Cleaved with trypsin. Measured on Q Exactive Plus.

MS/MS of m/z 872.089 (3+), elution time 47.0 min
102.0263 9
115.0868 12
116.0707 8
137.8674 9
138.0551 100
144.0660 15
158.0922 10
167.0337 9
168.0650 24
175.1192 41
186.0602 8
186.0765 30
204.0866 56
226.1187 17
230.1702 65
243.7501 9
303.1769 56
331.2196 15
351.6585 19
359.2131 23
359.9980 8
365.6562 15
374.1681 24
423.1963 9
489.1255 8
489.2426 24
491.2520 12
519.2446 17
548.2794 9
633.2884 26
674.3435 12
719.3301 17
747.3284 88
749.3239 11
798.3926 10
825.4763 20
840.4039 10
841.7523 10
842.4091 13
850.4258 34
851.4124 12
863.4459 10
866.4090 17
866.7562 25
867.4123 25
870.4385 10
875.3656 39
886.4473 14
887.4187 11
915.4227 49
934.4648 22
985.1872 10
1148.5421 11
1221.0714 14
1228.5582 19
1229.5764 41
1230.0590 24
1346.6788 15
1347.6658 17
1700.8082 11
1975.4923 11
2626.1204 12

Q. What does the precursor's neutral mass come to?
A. Result 2613.245 Da; calc: (m/z − 1.00728) × 3.

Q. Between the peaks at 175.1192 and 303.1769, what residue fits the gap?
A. Observed 128.0577, residue mass 128.0586, matched to glutamine (Q).

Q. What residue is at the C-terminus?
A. Arginine (R)

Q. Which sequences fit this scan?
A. (+229.16)-EC(+57.02)NNPAPQQGGK(+229.16)PC(+57.02)EGEQR (99%)

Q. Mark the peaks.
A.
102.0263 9 none
115.0868 12 none
116.0707 8 none
137.8674 9 none
138.0551 100 none
144.0660 15 none
158.0922 10 y1-NH3
167.0337 9 none
168.0650 24 none
175.1192 41 y1
186.0602 8 none
186.0765 30 none
204.0866 56 none
226.1187 17 none
230.1702 65 tag ion
243.7501 9 none
303.1769 56 y2
331.2196 15 a1
351.6585 19 none
359.2131 23 b1
359.9980 8 none
365.6562 15 none
374.1681 24 none
423.1963 9 none
489.1255 8 none
489.2426 24 y4
491.2520 12 a2
519.2446 17 b2
548.2794 9 none
633.2884 26 b3
674.3435 12 none
719.3301 17 a4
747.3284 88 b4
749.3239 11 none
798.3926 10 none
825.4763 20 internal PQQGGK(+229.16)
840.4039 10 none
841.7523 10 none
842.4091 13 none
850.4258 34 y13++
851.4124 12 none
863.4459 10 none
866.4090 17 precursor-NH3+++
866.7562 25 none
867.4123 25 none
870.4385 10 b12++
875.3656 39 y7
886.4473 14 none
887.4187 11 none
915.4227 49 b6
934.4648 22 y15++
985.1872 10 none
1148.5421 11 none
1221.0714 14 none
1228.5582 19 none
1229.5764 41 none
1230.0590 24 none
1346.6788 15 y10
1347.6658 17 none
1700.8082 11 none
1975.4923 11 none
2626.1204 12 none

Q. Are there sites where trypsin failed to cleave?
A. There are none.

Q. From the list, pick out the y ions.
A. y1, y2, y4, y7, y10, y13 and y15.

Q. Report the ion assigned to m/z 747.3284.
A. m/z 747.3284, ion b4, the first 4 residues (ECNN), charge 1+.